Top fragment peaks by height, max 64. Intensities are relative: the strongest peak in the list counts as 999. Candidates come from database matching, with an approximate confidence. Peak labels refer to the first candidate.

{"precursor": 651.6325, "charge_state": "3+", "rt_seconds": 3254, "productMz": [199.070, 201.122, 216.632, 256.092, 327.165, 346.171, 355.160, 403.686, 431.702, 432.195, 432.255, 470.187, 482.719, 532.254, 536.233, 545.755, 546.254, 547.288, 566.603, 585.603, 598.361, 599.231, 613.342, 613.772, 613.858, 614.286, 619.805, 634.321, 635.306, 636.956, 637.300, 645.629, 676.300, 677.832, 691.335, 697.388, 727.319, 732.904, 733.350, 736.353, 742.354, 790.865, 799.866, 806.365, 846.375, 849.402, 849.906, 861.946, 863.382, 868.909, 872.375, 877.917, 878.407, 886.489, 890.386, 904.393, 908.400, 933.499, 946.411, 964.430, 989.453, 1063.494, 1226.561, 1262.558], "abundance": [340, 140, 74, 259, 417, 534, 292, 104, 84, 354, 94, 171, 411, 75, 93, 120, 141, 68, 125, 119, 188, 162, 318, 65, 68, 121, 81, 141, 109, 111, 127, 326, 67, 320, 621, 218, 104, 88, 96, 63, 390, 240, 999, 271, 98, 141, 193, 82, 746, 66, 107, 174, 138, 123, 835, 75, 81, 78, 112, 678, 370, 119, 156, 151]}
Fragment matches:
199.070	b2
201.122	internal VT
216.632	y3++
256.092	b3
327.165	a4
346.171	y6++
355.160	b4
403.686	y7++
432.195	y8++
432.255	y3
470.187	b5
482.719	y9++
532.254	y10++
536.233	internal DEKY
545.755	b10++
546.254	b10++ iso1
547.288	y4
566.603	y15+++
599.231	b6
634.321	y5
645.629	parent-H2O+++
677.832	y12++
691.335	y6
727.319	b7
733.350	y13-H2O++
742.354	y13++
790.865	y14-H2O++
799.866	y14++
806.365	y7
849.402	y15++
849.906	y15++ iso1
863.382	y8
868.909	y16-H2O++
872.375	b8-H2O
877.917	y16++
890.386	b8
946.411	y9-H2O
964.430	y9
989.453	b9
1063.494	y10
1226.561	y11
1262.558	b12
Interpretation: TN[Ammonia-loss]GVDEKYVTGDGSDREK
Assignment confidence: leaning
Also possible: none found

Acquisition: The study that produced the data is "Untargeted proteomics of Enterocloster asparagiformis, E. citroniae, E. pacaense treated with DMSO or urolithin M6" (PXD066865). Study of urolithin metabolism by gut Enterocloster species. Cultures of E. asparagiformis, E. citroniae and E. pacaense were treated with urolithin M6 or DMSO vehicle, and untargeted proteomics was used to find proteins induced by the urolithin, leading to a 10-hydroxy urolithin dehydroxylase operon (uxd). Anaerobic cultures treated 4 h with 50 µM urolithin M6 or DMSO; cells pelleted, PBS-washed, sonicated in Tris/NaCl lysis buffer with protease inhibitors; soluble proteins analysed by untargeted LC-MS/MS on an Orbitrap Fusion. Recorded for this sample: material: cell lysate; treatment: vehicle (DMSO); time: 4 h. Digestion was done with trypsin. Acquisition was done on Orbitrap Fusion.